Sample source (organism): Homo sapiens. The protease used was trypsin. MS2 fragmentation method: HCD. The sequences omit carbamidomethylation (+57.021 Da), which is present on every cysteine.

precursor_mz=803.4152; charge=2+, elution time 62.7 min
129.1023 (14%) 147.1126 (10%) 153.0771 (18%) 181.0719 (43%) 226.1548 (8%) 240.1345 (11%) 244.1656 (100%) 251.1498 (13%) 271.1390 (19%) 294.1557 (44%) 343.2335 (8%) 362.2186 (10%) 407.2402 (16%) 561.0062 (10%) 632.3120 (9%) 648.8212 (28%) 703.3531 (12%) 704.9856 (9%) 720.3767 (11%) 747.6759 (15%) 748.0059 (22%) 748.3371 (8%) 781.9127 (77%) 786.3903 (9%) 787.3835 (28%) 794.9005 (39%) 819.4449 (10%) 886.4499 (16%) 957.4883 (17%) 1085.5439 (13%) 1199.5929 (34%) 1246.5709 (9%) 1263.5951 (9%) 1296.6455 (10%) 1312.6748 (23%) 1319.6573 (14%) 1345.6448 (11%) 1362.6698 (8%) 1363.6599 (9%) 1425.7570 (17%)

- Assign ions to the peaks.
  m/z 244.1656: y2
m/z 294.1557: b2
m/z 181.0719: b1
m/z 794.9005: precursor-NH3++
m/z 1199.5929: y11
m/z 787.3835: y7
m/z 1312.6748: y12
m/z 153.0771: a1
m/z 957.4883: y9
m/z 1425.7570: y13
m/z 407.2402: b3
m/z 886.4499: y8
m/z 129.1023: y1-H2O
m/z 1085.5439: y10
m/z 703.3531: b6-NH3
m/z 1345.6448: b12-NH3
m/z 720.3767: b6
m/z 147.1126: y1
m/z 819.4449: b7
m/z 1246.5709: b11-NH3
m/z 1263.5951: b11
m/z 226.1548: y2-H2O
m/z 343.2335: y3
m/z 1362.6698: b12

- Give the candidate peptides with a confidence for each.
  * (carb)-HLLNQAVGEEEVPK, 0.99